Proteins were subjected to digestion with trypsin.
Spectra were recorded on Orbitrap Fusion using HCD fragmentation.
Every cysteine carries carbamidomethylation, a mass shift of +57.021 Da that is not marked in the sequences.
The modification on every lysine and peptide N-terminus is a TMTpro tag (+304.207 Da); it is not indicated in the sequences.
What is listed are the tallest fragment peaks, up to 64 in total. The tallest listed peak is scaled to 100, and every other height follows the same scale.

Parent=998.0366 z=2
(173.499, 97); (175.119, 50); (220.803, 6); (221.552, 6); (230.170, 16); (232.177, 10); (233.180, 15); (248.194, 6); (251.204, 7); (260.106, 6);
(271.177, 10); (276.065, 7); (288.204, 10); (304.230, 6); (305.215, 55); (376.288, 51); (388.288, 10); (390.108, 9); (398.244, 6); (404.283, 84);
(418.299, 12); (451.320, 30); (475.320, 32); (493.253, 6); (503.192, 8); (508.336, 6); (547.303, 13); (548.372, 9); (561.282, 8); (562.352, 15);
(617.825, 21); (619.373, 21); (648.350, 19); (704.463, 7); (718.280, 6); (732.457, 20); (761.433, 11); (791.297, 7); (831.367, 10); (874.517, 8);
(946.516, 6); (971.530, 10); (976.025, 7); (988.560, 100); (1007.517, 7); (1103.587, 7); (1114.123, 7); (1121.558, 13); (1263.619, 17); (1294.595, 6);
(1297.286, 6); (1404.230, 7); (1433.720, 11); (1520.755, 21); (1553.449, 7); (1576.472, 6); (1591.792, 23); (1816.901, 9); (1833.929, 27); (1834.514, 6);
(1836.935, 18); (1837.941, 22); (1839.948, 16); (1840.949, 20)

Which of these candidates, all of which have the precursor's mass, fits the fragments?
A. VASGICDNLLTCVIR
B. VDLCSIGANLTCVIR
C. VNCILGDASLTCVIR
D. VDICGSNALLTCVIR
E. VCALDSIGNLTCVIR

VASGICDNLLTCVIR (A). Matched b and y ion counts: 19 for A, 8 for B, 7 for C, 9 for D and 7 for E.

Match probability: 0.99
Peak assignments:
988.560,y8+
404.283,b1+
305.215,intact tag
376.288,a1+
175.119,y1+
475.320,b2+
1591.792,y14+
619.373,b4+
1520.755,y13+
732.457,b5+
648.350,y5+
1263.619,y10+
562.352,b3+
1121.558,b8+
547.303,y4+
761.433,y6+
1433.720,y12+
971.530,y8-NH3+
288.204,y2+
271.177,y2-NH3+
390.108,int. CDN
503.192,int. ICDN
874.517,y7+
704.463,a5+
1007.517,b7+
276.065,int. CD
1103.587,y9+
260.106,int. CV